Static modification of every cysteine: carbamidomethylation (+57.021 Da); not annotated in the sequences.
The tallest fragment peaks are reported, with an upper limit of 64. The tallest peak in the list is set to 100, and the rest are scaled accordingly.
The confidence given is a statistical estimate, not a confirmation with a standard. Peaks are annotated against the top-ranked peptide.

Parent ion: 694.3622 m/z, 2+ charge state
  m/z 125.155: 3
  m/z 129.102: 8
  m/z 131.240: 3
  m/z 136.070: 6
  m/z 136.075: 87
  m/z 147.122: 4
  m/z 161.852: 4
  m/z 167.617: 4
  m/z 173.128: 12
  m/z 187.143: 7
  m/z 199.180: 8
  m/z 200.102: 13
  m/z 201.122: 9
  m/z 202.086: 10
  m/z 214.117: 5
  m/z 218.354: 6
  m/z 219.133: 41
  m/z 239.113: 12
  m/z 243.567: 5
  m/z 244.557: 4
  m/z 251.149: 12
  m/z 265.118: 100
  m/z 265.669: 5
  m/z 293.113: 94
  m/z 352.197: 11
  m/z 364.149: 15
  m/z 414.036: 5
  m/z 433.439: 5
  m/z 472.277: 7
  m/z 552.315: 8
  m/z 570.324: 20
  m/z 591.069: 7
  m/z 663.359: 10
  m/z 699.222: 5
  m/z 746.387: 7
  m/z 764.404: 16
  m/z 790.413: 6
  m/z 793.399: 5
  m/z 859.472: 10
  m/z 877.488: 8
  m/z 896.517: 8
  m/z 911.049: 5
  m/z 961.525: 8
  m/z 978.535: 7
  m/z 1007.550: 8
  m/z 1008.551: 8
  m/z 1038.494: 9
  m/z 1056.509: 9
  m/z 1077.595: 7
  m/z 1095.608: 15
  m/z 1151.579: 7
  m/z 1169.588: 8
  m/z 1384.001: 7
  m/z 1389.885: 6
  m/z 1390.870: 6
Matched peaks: y2 +TV = 219.13; y5 +HTL = 570.32; y8 +NVL = 896.52; y10 +AQ = 1095.61; b2 +YE = 293.11; b3 +A = 364.15; b9 = 1056.51; b10 +L = 1169.59; y2-18 = 201.12; y5-18 = 552.32; y9-17 = 1007.55; y10-18 = 1077.60; b9-18 = 1038.49; b10-18 = 1151.58; a2 = 265.12; internal AQ = 200.10; internal NV = 214.12; internal HT = 239.11; internal LH = 251.15; internal LHT = 352.20; immonium Y = 136.08; y9-17 iso1 = 1008.55
Leading candidate: YEAQNVLHTLTV (99%)
Theoretical neutral mass: 1386.7143 Da; Precursor error: -3.2 ppm; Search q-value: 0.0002; Protein: HEAT repeat domain-containing protein (Fjoh_3922, A5FCY7); Species: Flavobacterium johnsoniae; Order not shown by the fragments: Y1-E2, N5-L7, H8-T9, T11-V12

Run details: This one is from Flavobacterium johnsoniae UW101. Enzyme used for proteolysis: trypsin. Instrument = Orbitrap Fusion Lumos.